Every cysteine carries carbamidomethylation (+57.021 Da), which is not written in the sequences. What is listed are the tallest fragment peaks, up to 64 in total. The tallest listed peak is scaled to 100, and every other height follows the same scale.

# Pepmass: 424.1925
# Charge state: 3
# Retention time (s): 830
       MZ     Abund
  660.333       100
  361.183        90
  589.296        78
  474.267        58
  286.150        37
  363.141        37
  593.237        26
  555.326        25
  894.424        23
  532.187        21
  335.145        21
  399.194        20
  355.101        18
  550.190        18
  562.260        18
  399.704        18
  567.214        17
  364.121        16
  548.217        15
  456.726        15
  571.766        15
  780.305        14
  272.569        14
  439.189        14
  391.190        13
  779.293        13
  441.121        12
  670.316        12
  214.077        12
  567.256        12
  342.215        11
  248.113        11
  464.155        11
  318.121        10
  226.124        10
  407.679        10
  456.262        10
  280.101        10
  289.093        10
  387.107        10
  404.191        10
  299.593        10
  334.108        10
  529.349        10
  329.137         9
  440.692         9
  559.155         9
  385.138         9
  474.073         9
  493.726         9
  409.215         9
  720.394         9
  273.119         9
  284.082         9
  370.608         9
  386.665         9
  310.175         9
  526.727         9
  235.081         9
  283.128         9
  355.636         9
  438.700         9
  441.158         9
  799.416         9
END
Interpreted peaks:
- 361.183: y_3 +ADR
- 474.267: y_4 +L
- 589.296: y_5 +D
- 660.333: y_6 +A
- 399.194: y_7++ +H
- 273.119: y_2-NH3
- 456.262: y_4-H2O
- 286.150: y_5-H2O++
- 562.260: y_10-H2O++
- 593.237: b_5-H2O
- 779.293: b_7-H2O
Possible peptides:
#1 ETENHADLADR, 99%
PTMs: none
Calculated monoisotopic mass: 1269.5586 Da
Mass error: -2.3 ppm
Backbone bonds with an ion: 5 of 10
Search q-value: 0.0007

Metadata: Sample source (organism): Caulobacter vibrioides NA1000. Sample conditions: strain: NA1000; material: whole cells. The proteins underwent trypsin digestion. Acquisition instrument: timsTOF Pro.